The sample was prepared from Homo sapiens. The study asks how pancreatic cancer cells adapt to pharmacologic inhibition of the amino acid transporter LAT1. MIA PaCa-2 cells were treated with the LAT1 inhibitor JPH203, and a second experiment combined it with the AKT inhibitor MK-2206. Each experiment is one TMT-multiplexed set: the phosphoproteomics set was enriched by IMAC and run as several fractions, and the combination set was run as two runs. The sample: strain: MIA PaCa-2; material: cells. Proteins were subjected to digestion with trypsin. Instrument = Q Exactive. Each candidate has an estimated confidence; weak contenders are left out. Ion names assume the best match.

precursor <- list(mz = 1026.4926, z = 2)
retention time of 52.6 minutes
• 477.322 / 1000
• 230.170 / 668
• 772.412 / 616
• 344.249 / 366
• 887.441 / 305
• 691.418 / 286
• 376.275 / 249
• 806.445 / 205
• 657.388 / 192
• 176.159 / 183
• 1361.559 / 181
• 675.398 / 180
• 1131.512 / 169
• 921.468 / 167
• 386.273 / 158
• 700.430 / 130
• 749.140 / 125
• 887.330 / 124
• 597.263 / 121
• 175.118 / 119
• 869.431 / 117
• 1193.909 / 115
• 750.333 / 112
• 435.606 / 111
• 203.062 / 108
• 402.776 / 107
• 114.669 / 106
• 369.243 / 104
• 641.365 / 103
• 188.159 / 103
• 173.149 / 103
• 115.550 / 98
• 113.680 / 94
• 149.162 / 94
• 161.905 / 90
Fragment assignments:
- 376.28: y1 +K[+229.1629]
- 477.32: y2 +T
- 691.42: y4 +VD
- 806.45: y5 +D
- 921.47: y6 +D
- 386.27: b1 +[+229.1629]-R
- 657.39: b4 +AAE
- 772.41: b5 +D
- 887.44: b6 +D
- 1131.51: b8 +ED
- 1361.56: b10 +DD
- 869.43: b6-H2O
- 230.17: cleaved tag
Candidates: {"[+229.1629]-RAAEDDEDDDVDTK[+229.1629]": "confident, 99%"}
Formula: C77[13C]8H136N20[15N]2O36
Cleavages seen: 9 of 13
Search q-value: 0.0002
From protein: Prothymosin alpha (PTMA, P06454)
Position in protein: 90-103
Protein's organism: Homo sapiens
Precursor neutral mass: 2050.971 Da
Order not fixed by the main ion series: A2-E4, E7-D8, V11-D12